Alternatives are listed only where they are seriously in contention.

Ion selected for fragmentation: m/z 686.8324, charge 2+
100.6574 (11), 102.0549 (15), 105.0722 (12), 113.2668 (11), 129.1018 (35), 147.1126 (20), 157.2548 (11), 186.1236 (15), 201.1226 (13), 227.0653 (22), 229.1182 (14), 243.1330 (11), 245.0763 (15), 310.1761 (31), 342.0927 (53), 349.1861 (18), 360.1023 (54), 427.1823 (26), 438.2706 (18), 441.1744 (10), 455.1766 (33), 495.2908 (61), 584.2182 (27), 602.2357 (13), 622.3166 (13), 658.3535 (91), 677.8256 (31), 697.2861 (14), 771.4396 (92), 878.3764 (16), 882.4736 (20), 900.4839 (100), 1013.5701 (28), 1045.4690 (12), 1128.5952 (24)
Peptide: EDDLELYGKYK
Chance of being right: 99%
Not ruled out: none found
Mods: none; Elemental formula: C62H93N13O22; Precursor error: -4.1 ppm; Protein: Formate--tetrahydrofolate ligase (fhs, A0A4P9C900); Protein positions: 29-39; Organism: Eubacterium maltosivorans; Cleavage: one end was not made by the enzyme; Stretches of unproven order: none
Peaks accounted for: a1 (102.0549), y1-H2O (129.1018), y1 (147.1126), internal-GK (186.1236), internal-DL-CO (201.1226), b2-H2O (227.0653), internal-DL (229.1182), internal-LE (243.1330), b2 (245.0763), y2 (310.1761), b3-H2O (342.0927), internal-YGK (349.1861), b3 (360.1023), y3 (438.2706), b4-H2O (455.1766), y4 (495.2908), b5-H2O (584.2182), b5 (602.2357), y10^2 (622.3166), y5 (658.3535), precursor-H2O^2 (677.8256), y6 (771.4396), b7 (878.3764), y7-H2O (882.4736), y7 (900.4839), y8 (1013.5701), b9-H2O (1045.4690), y9 (1128.5952)

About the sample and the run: Sample organism: Eubacterium maltosivorans. Sample conditions: material: cells; medium: basal medium with 2.5 g/L peptone and 2.5 g/L yeast extract; time: late exponential phase. Proteolysis: trypsin. Peptides were fragmented with HCD and the spectra were recorded on Orbitrap Exploris 480.